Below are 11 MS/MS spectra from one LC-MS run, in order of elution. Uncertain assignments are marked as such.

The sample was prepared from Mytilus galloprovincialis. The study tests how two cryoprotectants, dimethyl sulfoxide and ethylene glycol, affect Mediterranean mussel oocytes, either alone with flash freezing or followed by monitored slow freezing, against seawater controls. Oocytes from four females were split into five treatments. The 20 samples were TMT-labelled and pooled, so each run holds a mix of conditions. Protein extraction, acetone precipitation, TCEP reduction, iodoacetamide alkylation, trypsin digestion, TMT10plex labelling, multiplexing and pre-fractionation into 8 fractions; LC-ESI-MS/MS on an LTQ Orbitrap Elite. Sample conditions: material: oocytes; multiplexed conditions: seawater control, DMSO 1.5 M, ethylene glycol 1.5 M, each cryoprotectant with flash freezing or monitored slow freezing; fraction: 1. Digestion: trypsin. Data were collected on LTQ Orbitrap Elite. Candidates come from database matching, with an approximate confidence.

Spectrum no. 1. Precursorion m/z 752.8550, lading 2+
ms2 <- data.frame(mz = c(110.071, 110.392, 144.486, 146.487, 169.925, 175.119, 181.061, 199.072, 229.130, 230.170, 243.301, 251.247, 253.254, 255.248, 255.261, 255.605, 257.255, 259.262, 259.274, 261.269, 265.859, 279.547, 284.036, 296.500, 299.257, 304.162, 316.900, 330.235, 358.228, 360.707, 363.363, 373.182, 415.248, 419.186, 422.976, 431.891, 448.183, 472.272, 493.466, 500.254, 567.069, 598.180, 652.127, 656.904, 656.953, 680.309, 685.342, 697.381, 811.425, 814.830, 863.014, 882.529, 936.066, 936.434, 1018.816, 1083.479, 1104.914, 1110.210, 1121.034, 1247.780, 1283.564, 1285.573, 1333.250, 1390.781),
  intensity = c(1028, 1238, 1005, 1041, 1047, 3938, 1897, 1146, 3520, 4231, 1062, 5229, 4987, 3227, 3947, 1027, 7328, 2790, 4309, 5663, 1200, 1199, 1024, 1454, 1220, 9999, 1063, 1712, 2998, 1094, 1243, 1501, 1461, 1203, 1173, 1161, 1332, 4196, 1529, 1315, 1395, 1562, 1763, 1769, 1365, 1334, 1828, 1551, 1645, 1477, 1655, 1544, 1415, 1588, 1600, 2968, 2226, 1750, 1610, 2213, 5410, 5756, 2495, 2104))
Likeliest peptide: [TMT6plex]-QGGPQNQM[Oxidation]DER
Probability: 99%
Explained intensity: 24%
Bond coverage: 8 of 10
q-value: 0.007
Stretches of unproven order: P4-Q5, Q7-M8
What each peak is: 175.119: y1; 230.170: whole tag; 304.162: y2; 330.235: a1; 358.228: b1; 415.248: b2; 419.186: y3; 472.272: b3; 697.381: b5; 811.425: b6; 1083.479: y10-CH4SO

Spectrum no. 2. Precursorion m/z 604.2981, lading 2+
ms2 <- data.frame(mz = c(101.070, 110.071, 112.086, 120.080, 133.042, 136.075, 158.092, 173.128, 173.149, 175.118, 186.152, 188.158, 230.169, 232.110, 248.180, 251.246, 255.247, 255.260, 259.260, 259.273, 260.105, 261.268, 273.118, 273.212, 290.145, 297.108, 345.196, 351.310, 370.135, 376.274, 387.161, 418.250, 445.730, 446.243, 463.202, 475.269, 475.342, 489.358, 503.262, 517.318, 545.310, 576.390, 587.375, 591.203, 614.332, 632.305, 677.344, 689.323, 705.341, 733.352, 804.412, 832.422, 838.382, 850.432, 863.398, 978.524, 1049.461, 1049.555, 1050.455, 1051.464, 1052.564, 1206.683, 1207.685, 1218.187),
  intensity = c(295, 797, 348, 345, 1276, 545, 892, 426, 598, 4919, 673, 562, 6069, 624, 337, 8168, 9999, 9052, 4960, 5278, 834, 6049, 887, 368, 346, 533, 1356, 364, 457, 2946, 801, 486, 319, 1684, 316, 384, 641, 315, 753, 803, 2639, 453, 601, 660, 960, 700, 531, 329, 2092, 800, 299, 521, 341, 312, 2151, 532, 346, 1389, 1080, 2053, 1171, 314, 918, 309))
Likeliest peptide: [TMT6plex]-DTVC[Carbamidomethyl]VNDR
Probability: 95%
Explained intensity: 28%
Bond coverage: 7 of 7
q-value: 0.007
Stretches of unproven order: none
What each peak is: 112.086: immonium R-NH3; 133.042: immonium C(cam); 158.092: y1-NH3; 175.118: y1; 230.169: whole tag; 273.118: y2-NH3; 290.145: y2; 345.196: b1; 387.161: y3-NH3; 418.250: a2; 446.243: b2; 517.318: a3; 545.310: b3; 677.344: a4; 705.341: b4; 804.412: b5; 863.398: y7

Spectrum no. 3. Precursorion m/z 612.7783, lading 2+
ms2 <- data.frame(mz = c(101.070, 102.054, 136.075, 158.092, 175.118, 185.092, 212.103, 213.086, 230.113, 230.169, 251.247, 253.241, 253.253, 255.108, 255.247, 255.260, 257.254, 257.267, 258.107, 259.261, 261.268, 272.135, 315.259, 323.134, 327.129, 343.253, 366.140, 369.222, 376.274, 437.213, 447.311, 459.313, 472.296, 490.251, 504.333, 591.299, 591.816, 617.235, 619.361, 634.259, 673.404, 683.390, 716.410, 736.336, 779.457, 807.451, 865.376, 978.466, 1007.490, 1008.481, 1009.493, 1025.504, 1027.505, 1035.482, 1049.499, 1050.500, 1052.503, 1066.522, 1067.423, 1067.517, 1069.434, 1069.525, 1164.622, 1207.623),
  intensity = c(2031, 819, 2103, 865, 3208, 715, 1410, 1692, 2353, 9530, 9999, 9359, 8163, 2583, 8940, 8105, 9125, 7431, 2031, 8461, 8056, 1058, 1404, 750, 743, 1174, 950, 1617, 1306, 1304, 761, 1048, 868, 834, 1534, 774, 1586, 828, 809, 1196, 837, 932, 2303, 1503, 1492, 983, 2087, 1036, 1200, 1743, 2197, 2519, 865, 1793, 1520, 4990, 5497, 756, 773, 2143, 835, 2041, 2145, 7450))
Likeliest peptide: [TMT6plex]-METPSC[Carbamidomethyl]DR
Probability: 35%
Other contenders: something unlisted - 65%
What each peak is: 102.054: immonium E; 158.092: y1-NH3; 175.118: y1; 230.169: whole tag; 272.135: y2-H2O; 490.251: b2; 591.299: b3; 617.235: y5-NH3; 634.259: y5

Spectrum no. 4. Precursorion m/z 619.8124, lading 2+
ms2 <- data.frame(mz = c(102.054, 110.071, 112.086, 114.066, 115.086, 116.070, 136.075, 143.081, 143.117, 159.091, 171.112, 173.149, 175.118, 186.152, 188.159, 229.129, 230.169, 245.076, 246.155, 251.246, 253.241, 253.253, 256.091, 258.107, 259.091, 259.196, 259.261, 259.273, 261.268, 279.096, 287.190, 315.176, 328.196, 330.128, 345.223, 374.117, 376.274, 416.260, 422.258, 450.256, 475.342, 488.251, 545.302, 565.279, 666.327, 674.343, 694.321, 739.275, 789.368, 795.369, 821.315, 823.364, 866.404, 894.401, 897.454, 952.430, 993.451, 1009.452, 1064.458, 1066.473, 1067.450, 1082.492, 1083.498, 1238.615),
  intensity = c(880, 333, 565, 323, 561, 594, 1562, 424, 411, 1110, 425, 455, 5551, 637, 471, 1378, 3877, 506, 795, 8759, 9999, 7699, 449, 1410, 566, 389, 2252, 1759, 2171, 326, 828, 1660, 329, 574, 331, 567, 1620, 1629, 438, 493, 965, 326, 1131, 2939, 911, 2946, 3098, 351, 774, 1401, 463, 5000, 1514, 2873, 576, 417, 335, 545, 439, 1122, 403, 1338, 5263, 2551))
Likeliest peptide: [TMT6plex]-GYDEEAVAR
Probability: 99%
Explained intensity: 45%
Bond coverage: 8 of 8
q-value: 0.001
Stretches of unproven order: none
What each peak is: 102.054: immonium E; 112.086: immonium R-NH3; 136.075: immonium Y; 175.118: y1; 229.129: y2-NH3; 230.169: whole tag; 246.155: y2; 259.196: a1; 287.190: b1; 328.196: y3-NH3; 330.128: internal EEA; 345.223: y3; 374.117: internal DEE; 416.260: y4; 422.258: a2; 450.256: b2; 545.302: y5; 565.279: b3; 666.327: a4; 674.343: y6; 694.321: b4; 789.368: y7; 795.369: a5; 823.364: b5; 866.404: a6; 894.401: b6; 952.430: y8; 1238.615: p

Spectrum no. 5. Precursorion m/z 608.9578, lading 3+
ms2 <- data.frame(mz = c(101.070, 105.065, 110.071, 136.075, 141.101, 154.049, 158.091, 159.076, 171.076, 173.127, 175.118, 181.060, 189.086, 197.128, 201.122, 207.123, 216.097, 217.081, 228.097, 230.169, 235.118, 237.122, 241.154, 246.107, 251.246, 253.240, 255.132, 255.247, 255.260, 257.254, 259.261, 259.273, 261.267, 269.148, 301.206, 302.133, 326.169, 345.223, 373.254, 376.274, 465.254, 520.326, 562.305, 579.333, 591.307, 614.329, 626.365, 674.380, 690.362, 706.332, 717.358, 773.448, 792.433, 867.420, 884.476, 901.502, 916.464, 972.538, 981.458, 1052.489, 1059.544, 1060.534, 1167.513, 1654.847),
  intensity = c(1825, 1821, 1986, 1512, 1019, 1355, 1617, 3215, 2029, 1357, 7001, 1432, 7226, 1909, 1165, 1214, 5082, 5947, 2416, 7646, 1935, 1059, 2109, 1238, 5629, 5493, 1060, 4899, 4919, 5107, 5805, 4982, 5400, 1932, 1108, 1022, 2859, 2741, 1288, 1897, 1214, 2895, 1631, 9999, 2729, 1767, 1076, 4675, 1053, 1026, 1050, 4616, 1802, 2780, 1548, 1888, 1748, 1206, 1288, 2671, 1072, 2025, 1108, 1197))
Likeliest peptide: unknown

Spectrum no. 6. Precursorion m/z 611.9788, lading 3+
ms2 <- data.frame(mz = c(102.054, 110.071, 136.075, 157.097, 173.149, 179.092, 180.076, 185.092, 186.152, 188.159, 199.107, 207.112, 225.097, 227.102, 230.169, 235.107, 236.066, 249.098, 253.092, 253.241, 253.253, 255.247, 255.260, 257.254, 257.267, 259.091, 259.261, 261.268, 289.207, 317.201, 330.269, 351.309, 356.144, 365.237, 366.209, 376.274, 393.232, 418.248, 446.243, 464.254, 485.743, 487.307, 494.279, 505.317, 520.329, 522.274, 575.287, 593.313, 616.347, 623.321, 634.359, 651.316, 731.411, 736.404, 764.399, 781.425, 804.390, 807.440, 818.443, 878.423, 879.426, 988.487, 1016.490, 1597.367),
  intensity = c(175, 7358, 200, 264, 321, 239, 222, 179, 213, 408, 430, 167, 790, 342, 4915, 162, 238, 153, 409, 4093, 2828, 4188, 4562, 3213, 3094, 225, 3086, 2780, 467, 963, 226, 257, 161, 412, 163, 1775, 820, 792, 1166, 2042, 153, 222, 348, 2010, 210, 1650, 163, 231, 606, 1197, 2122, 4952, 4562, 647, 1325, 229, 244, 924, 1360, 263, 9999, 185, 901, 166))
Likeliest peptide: [TMT6plex]-YEEIDHSPEEK[TMT6plex]
Probability: 99%
Explained intensity: 57%
Bond coverage: 10 of 10
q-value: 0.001
Stretches of unproven order: none
What each peak is: 102.054: immonium E; 110.071: immonium H; 136.075: immonium Y; 157.097: internal SP-CO; 185.092: internal SP; 199.107: internal PE-CO; 225.097: internal HS; 227.102: internal PE; 230.169: whole tag; 253.092: internal DH; 259.091: internal EE; 356.144: internal PEE; 365.237: a1; 366.209: y4++; 376.274: y1; 393.232: b1; 487.307: y2-H2O; 494.279: a2; 505.317: y2; 522.274: b2; 616.347: y3-H2O; 623.321: a3; 634.359: y3; 651.316: b3; 731.411: y4; 736.404: a4; 764.399: b4; 818.443: y5; 879.426: b5; 988.487: a6; 1016.490: b6

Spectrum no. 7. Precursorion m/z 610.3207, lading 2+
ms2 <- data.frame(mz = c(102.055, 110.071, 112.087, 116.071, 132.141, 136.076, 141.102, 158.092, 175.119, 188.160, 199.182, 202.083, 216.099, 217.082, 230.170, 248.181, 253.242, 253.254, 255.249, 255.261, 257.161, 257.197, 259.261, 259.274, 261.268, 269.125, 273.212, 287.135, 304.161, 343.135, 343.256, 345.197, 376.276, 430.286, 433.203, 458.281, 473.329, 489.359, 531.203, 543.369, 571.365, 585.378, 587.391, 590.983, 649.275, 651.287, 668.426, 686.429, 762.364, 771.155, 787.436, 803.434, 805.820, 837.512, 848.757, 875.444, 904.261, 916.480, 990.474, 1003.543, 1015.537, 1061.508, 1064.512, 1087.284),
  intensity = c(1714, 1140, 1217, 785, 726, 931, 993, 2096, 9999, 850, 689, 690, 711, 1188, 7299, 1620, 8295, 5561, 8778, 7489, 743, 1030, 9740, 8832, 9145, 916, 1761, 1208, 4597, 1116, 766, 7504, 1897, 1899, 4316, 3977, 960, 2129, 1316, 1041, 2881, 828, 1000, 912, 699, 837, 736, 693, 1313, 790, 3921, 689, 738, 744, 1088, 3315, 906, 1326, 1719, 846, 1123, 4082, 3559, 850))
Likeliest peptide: [TMT6plex]-DILTDEER
Probability: 85%
Other contenders: something unlisted - 15%
Explained intensity: 38%
Bond coverage: 6 of 7
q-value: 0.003
Stretches of unproven order: T4-D5
What each peak is: 102.055: immonium E; 112.087: immonium R-NH3; 158.092: y1-NH3; 175.119: y1; 230.170: whole tag; 287.135: y2-NH3; 304.161: y2; 345.197: b1; 430.286: a2; 433.203: y3; 458.281: b2; 531.203: y4-NH3; 543.369: a3; 571.365: b3; 649.275: y5; 762.364: y6; 787.436: b5; 875.444: y7; 916.480: b6

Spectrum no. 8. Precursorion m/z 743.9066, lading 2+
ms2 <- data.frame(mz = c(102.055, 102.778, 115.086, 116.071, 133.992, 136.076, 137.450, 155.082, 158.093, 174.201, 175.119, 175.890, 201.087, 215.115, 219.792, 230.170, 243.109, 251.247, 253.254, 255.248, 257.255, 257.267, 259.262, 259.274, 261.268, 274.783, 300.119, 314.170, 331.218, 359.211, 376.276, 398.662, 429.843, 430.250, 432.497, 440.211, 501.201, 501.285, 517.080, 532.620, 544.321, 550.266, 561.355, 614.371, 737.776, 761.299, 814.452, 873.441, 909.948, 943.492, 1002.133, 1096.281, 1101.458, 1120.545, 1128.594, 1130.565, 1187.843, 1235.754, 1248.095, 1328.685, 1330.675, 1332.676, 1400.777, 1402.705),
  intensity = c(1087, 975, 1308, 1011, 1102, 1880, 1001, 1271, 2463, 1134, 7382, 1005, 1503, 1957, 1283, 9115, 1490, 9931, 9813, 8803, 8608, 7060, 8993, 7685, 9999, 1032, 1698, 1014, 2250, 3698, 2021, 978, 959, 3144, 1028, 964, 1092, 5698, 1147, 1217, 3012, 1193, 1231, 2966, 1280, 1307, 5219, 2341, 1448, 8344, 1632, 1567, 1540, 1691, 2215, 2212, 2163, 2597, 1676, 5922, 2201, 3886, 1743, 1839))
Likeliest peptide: [TMT6plex]-EAAIEAEVQAAR
Probability: 90%
Explained intensity: 30%
Bond coverage: 7 of 11
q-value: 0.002
Stretches of unproven order: E5-A6, V8-A11
What each peak is: 102.055: immonium E; 158.093: y1-NH3; 175.119: y1; 230.170: whole tag; 314.170: internal AIE; 331.218: a1; 359.211: b1; 430.250: b2; 501.285: b3; 544.321: y5; 614.371: b4; 814.452: b6; 873.441: y8; 943.492: b7; 1128.594: y11

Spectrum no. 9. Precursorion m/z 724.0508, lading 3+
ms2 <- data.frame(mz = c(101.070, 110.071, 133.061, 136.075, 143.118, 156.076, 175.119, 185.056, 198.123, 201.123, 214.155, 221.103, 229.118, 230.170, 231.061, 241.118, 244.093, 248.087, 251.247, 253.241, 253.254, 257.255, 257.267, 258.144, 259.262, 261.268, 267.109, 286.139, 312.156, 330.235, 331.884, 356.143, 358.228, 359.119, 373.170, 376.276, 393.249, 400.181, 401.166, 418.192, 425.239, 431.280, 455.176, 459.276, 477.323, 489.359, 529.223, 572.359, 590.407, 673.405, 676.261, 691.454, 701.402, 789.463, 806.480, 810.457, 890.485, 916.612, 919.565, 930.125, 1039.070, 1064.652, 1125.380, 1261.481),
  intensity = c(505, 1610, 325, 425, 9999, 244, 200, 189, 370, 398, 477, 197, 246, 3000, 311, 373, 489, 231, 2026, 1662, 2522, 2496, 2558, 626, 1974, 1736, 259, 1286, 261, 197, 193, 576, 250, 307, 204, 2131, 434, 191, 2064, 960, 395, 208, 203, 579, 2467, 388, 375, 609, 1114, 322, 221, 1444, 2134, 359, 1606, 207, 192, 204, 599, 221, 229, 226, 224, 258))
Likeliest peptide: unidentified

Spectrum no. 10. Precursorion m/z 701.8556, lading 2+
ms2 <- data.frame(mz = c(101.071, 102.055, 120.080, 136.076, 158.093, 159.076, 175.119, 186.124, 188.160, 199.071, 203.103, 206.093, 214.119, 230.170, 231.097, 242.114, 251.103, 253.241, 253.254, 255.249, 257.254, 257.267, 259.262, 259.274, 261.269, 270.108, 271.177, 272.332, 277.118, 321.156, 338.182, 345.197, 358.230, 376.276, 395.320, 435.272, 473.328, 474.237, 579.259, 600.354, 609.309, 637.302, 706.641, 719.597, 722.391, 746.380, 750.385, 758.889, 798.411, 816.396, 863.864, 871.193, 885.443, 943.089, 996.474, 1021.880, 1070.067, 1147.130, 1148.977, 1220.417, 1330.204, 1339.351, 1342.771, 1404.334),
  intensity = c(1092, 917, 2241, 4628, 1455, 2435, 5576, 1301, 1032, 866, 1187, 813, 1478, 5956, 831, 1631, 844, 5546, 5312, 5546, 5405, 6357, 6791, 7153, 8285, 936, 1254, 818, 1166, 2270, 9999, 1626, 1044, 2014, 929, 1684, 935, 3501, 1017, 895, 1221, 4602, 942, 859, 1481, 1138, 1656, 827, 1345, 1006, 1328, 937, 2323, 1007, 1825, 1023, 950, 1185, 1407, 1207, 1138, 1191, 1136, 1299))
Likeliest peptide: unknown

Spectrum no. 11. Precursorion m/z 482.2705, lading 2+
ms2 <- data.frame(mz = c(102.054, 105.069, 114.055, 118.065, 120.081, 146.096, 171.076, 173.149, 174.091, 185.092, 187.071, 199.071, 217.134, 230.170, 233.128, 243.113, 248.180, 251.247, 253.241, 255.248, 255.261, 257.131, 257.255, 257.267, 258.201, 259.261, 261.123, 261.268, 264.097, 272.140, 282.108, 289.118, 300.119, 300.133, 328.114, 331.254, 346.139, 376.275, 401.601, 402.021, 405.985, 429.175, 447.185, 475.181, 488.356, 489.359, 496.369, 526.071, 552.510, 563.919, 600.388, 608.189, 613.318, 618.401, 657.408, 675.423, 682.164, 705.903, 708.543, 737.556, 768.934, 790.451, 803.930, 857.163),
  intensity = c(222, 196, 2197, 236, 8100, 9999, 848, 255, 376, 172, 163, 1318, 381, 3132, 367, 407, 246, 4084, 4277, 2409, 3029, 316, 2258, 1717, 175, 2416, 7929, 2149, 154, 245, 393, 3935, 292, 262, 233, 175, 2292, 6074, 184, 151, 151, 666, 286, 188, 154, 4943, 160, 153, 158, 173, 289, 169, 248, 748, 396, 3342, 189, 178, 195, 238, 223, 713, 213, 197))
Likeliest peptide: unknown